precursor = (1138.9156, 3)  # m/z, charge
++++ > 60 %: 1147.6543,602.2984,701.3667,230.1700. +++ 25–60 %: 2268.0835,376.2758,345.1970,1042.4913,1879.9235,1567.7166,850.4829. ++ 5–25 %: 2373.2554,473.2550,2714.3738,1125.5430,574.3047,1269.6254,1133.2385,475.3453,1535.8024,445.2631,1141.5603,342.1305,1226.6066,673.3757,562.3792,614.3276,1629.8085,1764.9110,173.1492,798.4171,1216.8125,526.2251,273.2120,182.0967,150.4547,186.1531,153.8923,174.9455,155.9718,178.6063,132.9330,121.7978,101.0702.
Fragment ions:
mz,ion
1147.6543,y9
602.2984,b3
701.3667,b4
230.1700,tag ion
2268.0835,b18
376.2758,y1
345.1970,b1
1042.4913,b7
1879.9235,b14
850.4829,y6
2373.2554,y20
473.2550,b2
2714.3738,y23
1125.5430,b18-H2O^2
574.3047,a3
1269.6254,b9
1133.2385,p-NH3^3
475.3453,y2
1535.8024,y13
445.2631,a2
1141.5603,b8
342.1305,int. PED
673.3757,a4
562.3792,y3
1764.9110,b13
798.4171,b5
101.0702,imm. Q
Assignment: [TMT6plex]-DQEVPEDVQIRPEDVSSDPSISNSSVK[TMT6plex]
Probability: 99%
Theoretical neutral mass: 3413.7204 Da
Bond coverage: 15 of 26
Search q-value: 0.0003
Precursor neutral mass: 3413.725 Da
Residues the ladder does not order: E6-D7, I10-E13, V15-D18, P19-I21, S22-S24

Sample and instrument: The origin of the sample is Canis lupus familiaris. Experimental condition: strain: MDCK-II. The sample was digested using trypsin. Which instrument? Orbitrap Fusion Lumos.